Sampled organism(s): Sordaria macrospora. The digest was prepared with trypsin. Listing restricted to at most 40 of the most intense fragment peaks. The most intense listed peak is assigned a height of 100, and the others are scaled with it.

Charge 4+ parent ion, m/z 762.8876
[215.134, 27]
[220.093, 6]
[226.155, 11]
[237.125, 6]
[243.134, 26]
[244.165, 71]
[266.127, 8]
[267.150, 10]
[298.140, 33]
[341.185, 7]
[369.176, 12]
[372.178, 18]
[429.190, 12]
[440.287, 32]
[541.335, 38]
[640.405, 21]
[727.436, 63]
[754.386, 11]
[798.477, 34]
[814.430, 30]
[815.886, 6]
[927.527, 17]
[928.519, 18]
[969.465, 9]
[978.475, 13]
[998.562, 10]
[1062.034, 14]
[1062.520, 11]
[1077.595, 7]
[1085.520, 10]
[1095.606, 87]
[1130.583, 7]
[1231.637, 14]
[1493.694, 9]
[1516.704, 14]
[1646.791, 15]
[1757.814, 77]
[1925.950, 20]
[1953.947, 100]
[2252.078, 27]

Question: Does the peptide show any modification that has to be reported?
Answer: No, none to report.

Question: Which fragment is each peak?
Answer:
- 1953.947: b16
- 1095.606: y11
- 1757.814: b14
- 244.165: y2
- 727.436: y7
- 541.335: y5
- 798.477: y8
- 298.140: int(PAE)
- 440.287: y4
- 243.134: b2
- 640.405: y6
- 1925.950: a16
- 372.178: b3
- 927.527: y9
- 369.176: int(PAEA)
- 429.190: int(YHQ)
- 226.155: y2-H2O
- 1085.520: b9
- 998.562: y10
- 266.127: int(HQ)
- 1077.595: y11-H2O

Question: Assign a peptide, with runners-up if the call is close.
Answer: LEELNKENDMIYHQPVPAEASVTPVPK
Confidence in the match: 99%